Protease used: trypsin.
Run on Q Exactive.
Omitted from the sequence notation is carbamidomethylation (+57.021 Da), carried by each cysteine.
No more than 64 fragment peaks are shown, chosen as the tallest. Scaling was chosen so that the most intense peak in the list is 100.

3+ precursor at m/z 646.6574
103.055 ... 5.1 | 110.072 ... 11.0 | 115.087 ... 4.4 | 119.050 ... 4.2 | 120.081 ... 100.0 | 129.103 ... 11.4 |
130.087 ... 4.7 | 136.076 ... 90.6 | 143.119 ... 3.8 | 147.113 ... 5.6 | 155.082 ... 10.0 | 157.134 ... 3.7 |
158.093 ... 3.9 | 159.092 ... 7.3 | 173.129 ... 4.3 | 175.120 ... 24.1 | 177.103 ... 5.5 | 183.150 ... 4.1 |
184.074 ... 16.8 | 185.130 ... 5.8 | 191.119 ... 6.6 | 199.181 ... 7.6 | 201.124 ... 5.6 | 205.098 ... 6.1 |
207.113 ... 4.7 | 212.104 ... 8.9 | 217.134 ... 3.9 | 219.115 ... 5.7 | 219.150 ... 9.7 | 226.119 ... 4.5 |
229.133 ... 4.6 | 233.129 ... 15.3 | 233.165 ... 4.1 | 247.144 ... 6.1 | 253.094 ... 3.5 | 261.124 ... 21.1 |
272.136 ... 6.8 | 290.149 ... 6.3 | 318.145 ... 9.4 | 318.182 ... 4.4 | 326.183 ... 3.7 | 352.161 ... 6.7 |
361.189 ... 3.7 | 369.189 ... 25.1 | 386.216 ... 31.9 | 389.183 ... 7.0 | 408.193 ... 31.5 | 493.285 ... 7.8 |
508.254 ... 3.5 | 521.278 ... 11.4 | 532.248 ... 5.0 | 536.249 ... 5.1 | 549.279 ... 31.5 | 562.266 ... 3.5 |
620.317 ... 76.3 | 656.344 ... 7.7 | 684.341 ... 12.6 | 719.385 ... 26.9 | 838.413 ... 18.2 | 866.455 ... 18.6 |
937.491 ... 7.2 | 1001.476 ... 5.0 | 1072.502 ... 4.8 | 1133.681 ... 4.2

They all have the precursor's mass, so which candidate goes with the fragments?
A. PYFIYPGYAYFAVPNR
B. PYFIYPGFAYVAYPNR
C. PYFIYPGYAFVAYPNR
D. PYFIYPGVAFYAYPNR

PYFIYPGYAFVAYPNR, listed as C. Matches (b and y ions) = 11 for A, 10 for B, 13 for C and 11 for D.

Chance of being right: 99%
Fragment ions:
  120.081 imm(F)
  136.076 imm(Y)
  620.317 y5
  386.216 y3
  408.193 b3
  549.279 y4
  719.385 y6
  369.189 y3-NH3
  175.120 y1
  261.124 b2
  866.455 y7
  838.413 b7
  233.129 a2
  684.341 b5
  521.278 b4
  155.082 internal PG
  219.150 internal FV-CO
  318.145 internal YPG
  212.104 internal PN
  493.285 a4
  656.344 a5
  937.491 y8
  389.183 internal PGYA
  272.136 y2-NH3
  191.119 internal AF-CO
  247.144 internal FV
  219.115 internal AF
  536.249 internal PGYAF
  1001.476 b8
  532.248 y4-NH3
  318.182 internal AFV
  158.093 y1-NH3